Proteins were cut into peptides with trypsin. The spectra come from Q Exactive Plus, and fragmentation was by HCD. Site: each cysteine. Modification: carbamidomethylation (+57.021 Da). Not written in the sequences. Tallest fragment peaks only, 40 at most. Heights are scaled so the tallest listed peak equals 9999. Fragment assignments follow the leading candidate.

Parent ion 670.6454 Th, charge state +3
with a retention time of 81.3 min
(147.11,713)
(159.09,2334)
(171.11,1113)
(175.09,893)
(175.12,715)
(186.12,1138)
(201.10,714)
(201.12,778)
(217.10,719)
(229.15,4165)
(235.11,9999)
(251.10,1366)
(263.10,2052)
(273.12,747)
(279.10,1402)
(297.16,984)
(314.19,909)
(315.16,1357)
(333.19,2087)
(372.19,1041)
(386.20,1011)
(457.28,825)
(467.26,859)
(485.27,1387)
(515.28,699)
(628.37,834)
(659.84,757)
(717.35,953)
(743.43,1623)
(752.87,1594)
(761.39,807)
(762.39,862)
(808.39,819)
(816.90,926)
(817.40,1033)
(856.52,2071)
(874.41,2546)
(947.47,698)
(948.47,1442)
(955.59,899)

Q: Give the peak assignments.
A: 147.11 is y1 | 333.19 is y2 | 817.40 is y6 | 659.84 is y10²⁺ | 717.35 is y11²⁺ | 752.87 is y12²⁺ | 816.90 is y13²⁺ | 874.41 is y14²⁺ | 263.10 is b2 | 808.39 is y13-NH3²⁺ | 235.11 is a2 | 159.09 is immonium W

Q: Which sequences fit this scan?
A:
  DFDQADTFRPAEFHWK (confidence 0.99)
Apparently also in the isolation window: LGGSAVISLEGKPL/2 at m/z 670.90, with 171.11 is b2 | 229.15 is y2 | 315.16 is b4 | 386.20 is b5 | 485.27 is b6 | 743.43 is y7 | 856.52 is y8 | 955.59 is y9